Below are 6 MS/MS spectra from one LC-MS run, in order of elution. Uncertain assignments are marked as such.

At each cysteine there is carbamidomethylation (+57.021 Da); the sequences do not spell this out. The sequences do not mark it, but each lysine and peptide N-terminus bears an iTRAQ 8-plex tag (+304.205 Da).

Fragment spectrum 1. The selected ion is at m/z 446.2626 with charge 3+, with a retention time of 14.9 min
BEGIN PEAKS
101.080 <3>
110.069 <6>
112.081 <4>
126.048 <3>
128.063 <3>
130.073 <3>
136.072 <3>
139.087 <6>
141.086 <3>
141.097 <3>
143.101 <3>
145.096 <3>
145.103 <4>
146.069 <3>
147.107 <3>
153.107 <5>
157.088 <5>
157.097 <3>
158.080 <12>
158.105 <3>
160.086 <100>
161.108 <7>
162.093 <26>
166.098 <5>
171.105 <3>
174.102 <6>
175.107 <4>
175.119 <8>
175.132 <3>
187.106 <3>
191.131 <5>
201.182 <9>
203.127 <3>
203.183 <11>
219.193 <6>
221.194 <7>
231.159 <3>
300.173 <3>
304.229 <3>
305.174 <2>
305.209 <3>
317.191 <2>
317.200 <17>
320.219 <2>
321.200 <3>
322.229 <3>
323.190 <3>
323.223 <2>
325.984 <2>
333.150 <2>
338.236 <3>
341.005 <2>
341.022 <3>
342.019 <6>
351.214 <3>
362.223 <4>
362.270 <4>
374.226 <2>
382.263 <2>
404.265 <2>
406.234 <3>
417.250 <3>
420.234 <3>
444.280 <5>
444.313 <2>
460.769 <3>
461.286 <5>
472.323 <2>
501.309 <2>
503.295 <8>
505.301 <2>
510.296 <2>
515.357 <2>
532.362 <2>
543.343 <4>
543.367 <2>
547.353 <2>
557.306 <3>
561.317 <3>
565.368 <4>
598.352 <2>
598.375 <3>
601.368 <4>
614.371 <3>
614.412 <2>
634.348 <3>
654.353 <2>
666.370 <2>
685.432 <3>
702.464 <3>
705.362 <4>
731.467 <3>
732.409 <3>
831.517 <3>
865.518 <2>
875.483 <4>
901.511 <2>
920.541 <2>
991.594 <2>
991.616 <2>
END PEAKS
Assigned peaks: no assignments
Possible identities: no peptide assigned

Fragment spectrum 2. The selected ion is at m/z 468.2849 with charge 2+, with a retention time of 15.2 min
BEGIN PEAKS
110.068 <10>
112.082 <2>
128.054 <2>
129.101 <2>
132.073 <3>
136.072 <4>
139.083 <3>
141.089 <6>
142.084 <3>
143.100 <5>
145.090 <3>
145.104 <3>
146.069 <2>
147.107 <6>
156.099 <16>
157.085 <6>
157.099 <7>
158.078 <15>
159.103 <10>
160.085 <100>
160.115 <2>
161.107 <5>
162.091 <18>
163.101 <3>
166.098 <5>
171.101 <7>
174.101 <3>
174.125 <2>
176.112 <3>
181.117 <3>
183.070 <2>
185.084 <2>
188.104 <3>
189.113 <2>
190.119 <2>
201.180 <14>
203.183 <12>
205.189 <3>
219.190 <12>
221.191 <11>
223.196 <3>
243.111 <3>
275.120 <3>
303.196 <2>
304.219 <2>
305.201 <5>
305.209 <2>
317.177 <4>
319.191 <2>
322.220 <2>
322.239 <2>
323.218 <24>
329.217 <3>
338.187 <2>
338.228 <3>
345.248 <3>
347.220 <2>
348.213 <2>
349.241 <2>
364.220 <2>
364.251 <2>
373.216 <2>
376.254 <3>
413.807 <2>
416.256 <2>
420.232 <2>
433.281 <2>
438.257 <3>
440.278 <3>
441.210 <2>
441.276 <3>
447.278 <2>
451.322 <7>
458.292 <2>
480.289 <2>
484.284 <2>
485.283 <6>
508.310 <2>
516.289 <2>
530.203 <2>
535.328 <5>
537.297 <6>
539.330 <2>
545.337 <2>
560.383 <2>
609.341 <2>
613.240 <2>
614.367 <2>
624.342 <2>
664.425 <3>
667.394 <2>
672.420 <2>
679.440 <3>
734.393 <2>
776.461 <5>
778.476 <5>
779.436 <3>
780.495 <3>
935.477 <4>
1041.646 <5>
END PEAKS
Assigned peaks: no assignments
Possible identities: none found

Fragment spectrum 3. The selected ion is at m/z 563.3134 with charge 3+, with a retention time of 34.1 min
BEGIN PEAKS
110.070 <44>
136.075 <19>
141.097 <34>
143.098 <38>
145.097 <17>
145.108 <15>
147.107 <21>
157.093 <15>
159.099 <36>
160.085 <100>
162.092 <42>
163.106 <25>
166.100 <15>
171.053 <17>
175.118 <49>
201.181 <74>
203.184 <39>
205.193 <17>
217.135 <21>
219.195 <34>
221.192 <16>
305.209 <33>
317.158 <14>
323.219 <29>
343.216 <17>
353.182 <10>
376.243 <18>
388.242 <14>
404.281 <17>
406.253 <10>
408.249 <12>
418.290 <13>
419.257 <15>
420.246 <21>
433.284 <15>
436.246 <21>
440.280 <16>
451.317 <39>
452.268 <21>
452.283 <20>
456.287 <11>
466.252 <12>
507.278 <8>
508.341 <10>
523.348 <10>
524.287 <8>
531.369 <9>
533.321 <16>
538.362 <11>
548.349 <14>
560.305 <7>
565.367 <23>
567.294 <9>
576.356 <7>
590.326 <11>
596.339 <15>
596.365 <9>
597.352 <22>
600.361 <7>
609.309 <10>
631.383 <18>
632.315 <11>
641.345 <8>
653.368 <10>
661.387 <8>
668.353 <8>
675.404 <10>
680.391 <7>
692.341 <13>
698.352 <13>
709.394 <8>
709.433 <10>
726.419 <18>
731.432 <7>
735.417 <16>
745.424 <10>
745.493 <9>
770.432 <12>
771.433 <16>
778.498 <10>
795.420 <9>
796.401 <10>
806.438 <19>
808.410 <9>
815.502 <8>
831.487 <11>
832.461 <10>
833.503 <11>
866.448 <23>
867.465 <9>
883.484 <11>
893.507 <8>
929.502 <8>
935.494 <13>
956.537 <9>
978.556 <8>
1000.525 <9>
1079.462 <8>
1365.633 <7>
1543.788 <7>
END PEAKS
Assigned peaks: no assignments
Possible identities: none found

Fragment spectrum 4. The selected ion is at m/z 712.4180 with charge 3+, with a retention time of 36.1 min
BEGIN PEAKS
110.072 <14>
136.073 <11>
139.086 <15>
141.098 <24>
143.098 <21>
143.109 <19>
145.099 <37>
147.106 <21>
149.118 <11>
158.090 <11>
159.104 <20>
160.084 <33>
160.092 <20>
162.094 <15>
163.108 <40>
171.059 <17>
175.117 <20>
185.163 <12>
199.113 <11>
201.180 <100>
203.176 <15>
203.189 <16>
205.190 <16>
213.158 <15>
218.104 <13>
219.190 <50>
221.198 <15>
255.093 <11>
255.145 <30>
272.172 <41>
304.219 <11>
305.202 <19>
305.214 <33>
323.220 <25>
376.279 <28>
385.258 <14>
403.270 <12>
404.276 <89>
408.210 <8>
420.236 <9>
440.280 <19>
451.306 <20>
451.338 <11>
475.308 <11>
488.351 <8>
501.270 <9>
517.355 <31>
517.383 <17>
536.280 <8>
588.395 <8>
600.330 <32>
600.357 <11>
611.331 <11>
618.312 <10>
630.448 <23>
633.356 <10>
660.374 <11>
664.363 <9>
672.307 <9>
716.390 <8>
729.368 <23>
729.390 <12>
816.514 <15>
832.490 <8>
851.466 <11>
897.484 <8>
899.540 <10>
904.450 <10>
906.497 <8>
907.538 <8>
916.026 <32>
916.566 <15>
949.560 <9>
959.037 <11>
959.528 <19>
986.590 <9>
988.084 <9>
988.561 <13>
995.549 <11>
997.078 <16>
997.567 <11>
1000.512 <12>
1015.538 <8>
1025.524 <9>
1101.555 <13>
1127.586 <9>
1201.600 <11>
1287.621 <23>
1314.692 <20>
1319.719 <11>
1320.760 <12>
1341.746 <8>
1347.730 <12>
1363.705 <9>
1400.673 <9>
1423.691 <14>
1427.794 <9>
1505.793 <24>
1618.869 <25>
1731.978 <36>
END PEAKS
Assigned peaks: no assignments
Possible identities: unassigned

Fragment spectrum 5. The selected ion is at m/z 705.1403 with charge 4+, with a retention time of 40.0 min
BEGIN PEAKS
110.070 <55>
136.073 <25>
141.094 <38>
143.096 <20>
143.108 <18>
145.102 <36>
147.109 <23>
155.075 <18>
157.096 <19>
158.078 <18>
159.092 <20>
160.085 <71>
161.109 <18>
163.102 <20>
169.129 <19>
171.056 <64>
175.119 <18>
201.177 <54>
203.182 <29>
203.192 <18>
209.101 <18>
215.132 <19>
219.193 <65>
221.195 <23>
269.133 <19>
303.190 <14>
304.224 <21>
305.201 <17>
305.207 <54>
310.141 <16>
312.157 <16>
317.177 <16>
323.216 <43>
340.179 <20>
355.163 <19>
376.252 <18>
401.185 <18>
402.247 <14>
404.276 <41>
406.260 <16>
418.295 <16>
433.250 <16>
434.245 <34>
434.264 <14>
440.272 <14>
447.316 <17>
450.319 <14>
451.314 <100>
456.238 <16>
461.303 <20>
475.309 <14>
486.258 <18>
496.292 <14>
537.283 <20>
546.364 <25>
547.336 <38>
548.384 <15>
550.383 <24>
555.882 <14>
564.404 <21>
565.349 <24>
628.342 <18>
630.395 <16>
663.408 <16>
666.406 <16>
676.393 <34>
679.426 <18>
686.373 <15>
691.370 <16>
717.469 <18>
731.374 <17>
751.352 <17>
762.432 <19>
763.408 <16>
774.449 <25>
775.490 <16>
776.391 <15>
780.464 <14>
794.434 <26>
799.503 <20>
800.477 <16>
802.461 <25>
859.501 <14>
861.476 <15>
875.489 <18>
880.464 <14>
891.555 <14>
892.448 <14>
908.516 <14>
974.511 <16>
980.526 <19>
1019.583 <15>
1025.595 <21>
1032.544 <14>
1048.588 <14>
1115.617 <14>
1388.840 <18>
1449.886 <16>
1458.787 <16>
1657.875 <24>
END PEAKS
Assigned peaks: no assignments
Possible identities: no confident match

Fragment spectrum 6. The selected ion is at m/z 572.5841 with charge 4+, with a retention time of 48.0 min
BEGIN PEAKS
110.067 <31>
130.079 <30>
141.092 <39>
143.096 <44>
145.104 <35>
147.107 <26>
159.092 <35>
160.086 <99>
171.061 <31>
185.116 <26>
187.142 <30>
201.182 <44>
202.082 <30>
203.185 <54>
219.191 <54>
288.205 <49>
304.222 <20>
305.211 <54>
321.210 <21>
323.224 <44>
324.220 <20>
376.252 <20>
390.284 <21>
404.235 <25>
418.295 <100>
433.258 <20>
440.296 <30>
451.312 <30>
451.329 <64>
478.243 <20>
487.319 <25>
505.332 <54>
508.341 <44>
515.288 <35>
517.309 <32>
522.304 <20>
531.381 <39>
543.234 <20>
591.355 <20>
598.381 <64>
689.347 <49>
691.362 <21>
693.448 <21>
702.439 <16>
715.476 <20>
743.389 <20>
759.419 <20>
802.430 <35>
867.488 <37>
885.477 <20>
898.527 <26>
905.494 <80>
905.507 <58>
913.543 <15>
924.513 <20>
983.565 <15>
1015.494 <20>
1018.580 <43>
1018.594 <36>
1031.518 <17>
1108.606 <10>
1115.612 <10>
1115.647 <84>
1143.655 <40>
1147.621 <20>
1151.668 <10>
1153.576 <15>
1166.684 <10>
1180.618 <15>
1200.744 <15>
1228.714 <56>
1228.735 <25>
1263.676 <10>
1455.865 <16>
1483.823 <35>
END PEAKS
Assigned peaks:
451.312 y1+
598.381 y2+
505.332 b2+
905.494 b5+
1018.580 b6+
1115.647 b7+
1228.714 b8+
1455.865 b10+
487.319 b2-H2O+
305.211 cleaved tag
Possible identities:
- SIREDLPIINSFFK - 70%
- something unlisted - 30%

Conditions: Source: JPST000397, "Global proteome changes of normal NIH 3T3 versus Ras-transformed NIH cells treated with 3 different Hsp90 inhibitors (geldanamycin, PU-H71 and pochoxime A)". Species sampled: Mus musculus. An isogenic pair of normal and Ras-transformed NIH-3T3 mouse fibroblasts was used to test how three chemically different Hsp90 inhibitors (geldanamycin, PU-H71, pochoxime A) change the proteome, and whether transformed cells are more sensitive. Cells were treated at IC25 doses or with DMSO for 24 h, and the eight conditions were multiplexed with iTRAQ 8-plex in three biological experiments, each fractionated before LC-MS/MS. Sample details: material: cultured fibroblast cells; time: 24 h treatment; medium: DMEM with 10% fetal bovine serum; mixed in run: normal NIH-3T3 and Ras-transformed NIH-3T3 cells treated with vehicle (DMSO), geldanamycin, PU-H71 or pochoxime A. Proteins were proteolysed with trypsin. The measurements were made on TripleTOF 5600.